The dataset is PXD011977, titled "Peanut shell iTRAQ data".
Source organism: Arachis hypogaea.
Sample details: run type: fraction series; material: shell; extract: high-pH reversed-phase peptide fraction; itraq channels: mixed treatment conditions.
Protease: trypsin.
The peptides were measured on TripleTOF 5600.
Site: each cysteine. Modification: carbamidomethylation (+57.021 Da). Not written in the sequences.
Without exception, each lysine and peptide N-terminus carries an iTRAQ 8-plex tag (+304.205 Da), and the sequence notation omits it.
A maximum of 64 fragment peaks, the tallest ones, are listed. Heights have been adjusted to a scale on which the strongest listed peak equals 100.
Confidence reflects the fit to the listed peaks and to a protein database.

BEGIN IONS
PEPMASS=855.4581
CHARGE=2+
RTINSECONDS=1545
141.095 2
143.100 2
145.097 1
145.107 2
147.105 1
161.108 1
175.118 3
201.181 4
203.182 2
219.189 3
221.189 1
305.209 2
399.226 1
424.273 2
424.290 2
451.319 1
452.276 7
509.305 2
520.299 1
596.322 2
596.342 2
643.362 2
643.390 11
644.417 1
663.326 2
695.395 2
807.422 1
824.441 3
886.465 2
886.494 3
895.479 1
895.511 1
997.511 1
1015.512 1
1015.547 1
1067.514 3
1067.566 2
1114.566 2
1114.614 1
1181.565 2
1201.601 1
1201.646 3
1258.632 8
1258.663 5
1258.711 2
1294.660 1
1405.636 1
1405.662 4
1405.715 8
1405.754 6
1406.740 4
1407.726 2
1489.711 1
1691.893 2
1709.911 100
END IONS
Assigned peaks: 175.118 -> y1, 643.390 -> y5, 886.465 -> y8, 1015.512 -> y9, 1114.566 -> y10, 1201.601 -> y11, 1258.632 -> y12, 452.276 -> b1, 509.305 -> b2, 596.342 -> b3, 695.395 -> b4, 824.441 -> b5, 895.479 -> b6, 1067.514 -> b8, 1181.565 -> b9, 1294.660 -> b10, 1407.726 -> b11, 399.226 -> y3-NH3, 997.511 -> y9-H2O, 424.290 -> a1, 305.209 -> intact tag
Interpretation: FGSVEAGDNLLQR
Confidence: confident
Also possible: none found
PTMs: only the fixed ones
Monoisotopic mass: 1708.9051 Da
Precursor error: -2.0 ppm
Bonds covered: 11 of 12
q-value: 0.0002
Residues the ladder does not order: G7-D8